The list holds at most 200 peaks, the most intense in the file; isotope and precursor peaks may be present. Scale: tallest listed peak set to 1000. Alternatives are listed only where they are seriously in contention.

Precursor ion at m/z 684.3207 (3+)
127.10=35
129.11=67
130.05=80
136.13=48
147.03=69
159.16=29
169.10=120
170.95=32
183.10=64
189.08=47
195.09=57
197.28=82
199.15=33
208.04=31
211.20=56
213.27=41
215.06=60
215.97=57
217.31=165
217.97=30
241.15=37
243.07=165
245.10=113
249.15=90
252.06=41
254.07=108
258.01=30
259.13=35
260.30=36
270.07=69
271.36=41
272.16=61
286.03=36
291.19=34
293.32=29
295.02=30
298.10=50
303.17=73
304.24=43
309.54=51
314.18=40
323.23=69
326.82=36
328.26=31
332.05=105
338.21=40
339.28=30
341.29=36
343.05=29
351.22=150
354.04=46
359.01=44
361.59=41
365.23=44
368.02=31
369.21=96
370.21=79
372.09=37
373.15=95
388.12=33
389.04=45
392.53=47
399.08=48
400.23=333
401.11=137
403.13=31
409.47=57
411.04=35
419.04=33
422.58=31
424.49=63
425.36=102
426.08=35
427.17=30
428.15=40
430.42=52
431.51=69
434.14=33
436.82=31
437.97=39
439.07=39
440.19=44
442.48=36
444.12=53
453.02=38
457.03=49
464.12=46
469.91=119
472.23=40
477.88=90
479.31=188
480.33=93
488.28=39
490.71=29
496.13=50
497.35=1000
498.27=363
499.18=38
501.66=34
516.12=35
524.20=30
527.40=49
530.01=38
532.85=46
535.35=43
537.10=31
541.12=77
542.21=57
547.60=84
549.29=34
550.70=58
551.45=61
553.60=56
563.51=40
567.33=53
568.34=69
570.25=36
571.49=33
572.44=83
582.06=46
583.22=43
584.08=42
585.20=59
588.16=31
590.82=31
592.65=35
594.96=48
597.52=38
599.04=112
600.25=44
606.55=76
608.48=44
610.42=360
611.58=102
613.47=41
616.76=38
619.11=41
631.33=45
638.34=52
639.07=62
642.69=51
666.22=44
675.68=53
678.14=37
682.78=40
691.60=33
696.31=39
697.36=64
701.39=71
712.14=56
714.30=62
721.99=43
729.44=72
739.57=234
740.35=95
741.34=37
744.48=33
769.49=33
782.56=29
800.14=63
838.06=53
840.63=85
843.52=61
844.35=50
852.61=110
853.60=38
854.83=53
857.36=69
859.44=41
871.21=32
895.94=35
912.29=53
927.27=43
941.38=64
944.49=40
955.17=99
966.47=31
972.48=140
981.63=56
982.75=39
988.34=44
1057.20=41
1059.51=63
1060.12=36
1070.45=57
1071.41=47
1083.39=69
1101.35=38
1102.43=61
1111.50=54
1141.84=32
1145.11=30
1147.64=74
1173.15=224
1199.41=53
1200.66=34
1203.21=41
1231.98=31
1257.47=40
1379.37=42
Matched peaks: 217.31 = a2, 245.10 = b2, 249.15 = y5²⁺, 303.17 = y3, 373.15 = a4, 400.23 = y4, 479.31 = y5-H2O, 497.35 = y5, 498.27 = y5 13C, 610.42 = y6, 611.58 = y6 13C, 739.57 = y7, 852.61 = y8, 853.60 = y8 13C, 941.38 = b8, 972.48 = b9-H3PO4, 981.63 = y9, 982.75 = y9 13C, 1070.45 = b9, 1071.41 = b9 13C, 1199.41 = b10
First choice: LMGVDS[Phospho]EEEEIELPPGVK (99%)
Formula: C85H140N19O35PS
Calculated mass: 2049.9218 Da
Precursor mass error: +9.0 ppm
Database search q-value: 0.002
From protein: Vacuolar transporter chaperone complex subunit 2 (VTC2, P43585)
Taxon: Saccharomyces cerevisiae

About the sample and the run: The sample was taken from Saccharomyces cerevisiae. The protease here was trypsin. Note that the instrument was Orbitrap Fusion Lumos. Fragment masses are of low resolution, good to about 0.5 m/z.